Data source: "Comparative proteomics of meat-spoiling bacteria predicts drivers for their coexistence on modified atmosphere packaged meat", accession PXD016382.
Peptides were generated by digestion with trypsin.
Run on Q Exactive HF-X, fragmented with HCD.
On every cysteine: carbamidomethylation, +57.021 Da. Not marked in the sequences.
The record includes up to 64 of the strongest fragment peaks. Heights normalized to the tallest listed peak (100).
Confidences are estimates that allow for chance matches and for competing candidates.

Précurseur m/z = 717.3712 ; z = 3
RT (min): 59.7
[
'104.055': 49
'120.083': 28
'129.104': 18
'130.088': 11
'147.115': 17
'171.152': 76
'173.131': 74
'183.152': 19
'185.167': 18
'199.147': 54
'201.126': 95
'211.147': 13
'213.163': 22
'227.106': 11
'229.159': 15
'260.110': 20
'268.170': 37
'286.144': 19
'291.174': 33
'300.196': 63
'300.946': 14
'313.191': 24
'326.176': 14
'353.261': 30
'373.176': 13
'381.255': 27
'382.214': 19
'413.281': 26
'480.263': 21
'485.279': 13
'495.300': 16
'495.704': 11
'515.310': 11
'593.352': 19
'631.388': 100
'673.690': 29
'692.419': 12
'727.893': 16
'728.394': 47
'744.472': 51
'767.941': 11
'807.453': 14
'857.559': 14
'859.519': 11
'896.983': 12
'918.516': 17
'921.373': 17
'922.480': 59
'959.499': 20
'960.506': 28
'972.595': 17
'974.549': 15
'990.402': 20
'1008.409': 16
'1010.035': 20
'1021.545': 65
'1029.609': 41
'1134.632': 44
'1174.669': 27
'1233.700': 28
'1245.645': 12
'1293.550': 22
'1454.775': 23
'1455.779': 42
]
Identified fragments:
147.115  y(1)
631.388  y(6)
744.472  y(7)
857.559  y(8)
972.595  y(9)
1029.609  y(10)
515.310  y(10)++
767.941  y(15)++
896.983  y(17)++
1010.035  y(19)++
673.690  y(19)+++
921.373  b(8)
1008.409  b(9)
1293.550  b(12)
129.104  y(1)-H2O
130.088  y(1)-NH3
990.402  b(9)-H2O
286.144  internal LGD
373.176  internal SLGD
104.055  imm. M
120.083  imm. F
Assignment: MPEEETGFSLGDLLGADKLK
Certainty: secure
Modifications: none; Molecular formula: C94H152N22O33S; Intensity explained: 30%; Cleavages seen: 11 of 19; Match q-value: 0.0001; Order taken from the database: P2-E3, T6-F8, G15-L19
Probably co-isolated: TVVLVDDVLFTGR/2 at m/z 717.42, with b(2) 201.126, b(3) 300.196, b(4) 413.281, y(4) 480.263, y(5) 593.352, y(6) 692.419, y(7) 807.453, y(8) 922.480, y(9) 1021.545, y(10) 1134.632, y(11) 1233.700